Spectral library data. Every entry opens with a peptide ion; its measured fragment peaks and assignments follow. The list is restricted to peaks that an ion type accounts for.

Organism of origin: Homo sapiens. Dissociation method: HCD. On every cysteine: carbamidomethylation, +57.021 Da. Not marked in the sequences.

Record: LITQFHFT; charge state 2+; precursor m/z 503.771
120.081|17 (F immonium)
199.181|90 (a2)
227.176|29 (b2)
230.114|5 (int. TQ)
285.134|8 (int. FH)
390.687|7 (y6²⁺)
404.193|13 (y3)
494.767|12 (parent-H2O²⁺)
514.241|15 (int. TQFH)
551.262|14 (y4)
661.310|24 (y5-H2O)
679.318|8 (y5)
762.356|6 (y6-H2O)
780.368|100 (y6)
893.450|10 (y7)
Chance of being right: 0.99

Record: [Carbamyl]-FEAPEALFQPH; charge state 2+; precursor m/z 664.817
120.081|18 (F immonium)
156.077|27 (y1)
163.087|86 (a1)
191.082|100 (b1)
199.108|14 (int. PE-CO)
201.087|5 (int. EA)
227.103|30 (int. PE)
235.119|27 (y2-H2O)
253.130|86 (y2)
276.134|10 (int. FQ)
298.140|58 (int. EAP)
320.124|73 (b2)
363.178|13 (y3-H2O)
364.162|24 (y3-NH3)
369.176|5 (int. APEA)
381.190|7 (y3)
391.161|12 (b3)
411.224|27 (int. PEAL)
469.740|18 (y8²⁺)
528.257|14 (y4)
558.292|16 (int. PEALF)
641.340|10 (y5)
686.351|18 (int. PEALFQ)
688.295|5 (b6)
712.377|18 (y6)
841.421|11 (y7)
938.473|25 (y8)
Chance of being right: 0.99